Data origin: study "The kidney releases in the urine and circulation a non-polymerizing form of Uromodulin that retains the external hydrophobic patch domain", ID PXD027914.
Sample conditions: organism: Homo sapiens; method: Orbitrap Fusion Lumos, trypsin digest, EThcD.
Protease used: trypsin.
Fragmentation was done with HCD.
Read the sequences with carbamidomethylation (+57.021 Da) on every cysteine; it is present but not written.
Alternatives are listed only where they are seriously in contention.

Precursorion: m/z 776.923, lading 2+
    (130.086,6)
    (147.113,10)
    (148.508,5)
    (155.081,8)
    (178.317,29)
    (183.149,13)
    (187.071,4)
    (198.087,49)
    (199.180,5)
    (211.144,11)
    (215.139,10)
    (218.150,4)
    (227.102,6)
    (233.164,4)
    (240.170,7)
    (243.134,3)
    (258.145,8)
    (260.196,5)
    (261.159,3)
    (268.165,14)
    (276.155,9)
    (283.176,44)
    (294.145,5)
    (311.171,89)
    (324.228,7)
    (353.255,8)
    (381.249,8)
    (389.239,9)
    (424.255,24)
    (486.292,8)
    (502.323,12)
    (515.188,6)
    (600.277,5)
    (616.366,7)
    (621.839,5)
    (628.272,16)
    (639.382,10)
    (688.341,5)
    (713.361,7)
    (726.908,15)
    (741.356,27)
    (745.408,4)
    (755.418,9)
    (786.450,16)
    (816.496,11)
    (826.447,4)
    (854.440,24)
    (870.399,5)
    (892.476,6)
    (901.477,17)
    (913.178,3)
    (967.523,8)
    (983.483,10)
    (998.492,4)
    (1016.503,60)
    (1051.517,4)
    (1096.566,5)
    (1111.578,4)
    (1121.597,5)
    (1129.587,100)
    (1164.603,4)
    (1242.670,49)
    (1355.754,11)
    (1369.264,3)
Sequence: (+43.01)-GPLLLDDFHLIEK
Posterior probability: 0.30
Lower-ranked matches: (+43.01)-GPLLLDDFHLLEK (0.30); (+43.01)-GPLLIDDFHLIEK (0.30)
I/L variants: identical fragment masses.
Observed mass: 1551.831 Da
Interpreted peaks (first sequence):
| m/z | ion |
|---|---|
| 1129.587 | y(9) |
| 311.171 | b(3) |
| 1016.503 | y(8) |
| 198.087 | b(2) |
| 1242.670 | y(10) |
| 283.176 | a(3) |
| 424.255 | b(4) |
| 901.477 | y(7) |
| 786.450 | y(6) |
| 726.908 | y(12)^2 |
| 183.149 | internal PL-CO |
| 502.323 | y(4) |
| 211.144 | internal PL |
| 1355.754 | y(11) |
| 639.382 | y(5) |
| 147.113 | y(1) |
| 215.139 | internal IE-CO |
| 389.239 | y(3) |
| 276.155 | y(2) |
| 258.145 | y(2)-H2O |
| 324.228 | internal PLL |
| 130.086 | y(1)-NH3 |
| 515.188 | internal DDFH |
| 621.839 | y(10)^2 |
| 1164.603 | b(10) |
| 1111.578 | y(9)-H2O |
| 1051.517 | b(9) |
| 998.492 | y(8)-H2O |
| 243.134 | internal IE |